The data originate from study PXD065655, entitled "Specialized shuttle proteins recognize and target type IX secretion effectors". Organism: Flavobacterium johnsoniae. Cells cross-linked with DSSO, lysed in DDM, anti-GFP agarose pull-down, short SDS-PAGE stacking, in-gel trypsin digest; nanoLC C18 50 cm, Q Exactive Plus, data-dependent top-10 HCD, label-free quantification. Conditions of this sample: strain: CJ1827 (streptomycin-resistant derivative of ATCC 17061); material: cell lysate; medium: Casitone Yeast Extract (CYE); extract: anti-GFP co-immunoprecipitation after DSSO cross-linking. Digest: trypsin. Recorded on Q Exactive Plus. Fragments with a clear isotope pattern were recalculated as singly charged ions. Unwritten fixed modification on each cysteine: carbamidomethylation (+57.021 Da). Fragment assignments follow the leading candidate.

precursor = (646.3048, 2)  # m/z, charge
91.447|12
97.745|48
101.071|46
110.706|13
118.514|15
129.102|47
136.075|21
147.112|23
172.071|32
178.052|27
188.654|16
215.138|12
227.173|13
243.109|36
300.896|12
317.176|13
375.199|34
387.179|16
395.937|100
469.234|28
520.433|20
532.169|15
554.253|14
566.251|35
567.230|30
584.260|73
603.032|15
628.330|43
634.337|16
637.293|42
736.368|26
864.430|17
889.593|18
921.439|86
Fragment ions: 921.439 is y9; 129.102 is y1-18; 101.071 is Imm-Q; 637.293 is y6; 243.109 is b3; 375.199 is y4; 172.071 is b2; 736.368 is y7; 147.112 is y1; 864.430 is y8
Best hit: NGAQGQVFDGGNK
Certainty: 99%
Modified residues: none
Formula: C53H82N18O20
Theoretical neutral mass: 1290.5953 Da
Explained intensity: 38%
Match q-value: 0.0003
From protein: Peptidase M1 membrane alanine aminopeptidase domain-containing protein (SAMN05444388_104142, A0A1M5MDU4)
Neutral mass: 1290.595 Da
Stretches of unproven order: N1-G2, F8-D9, G10-N12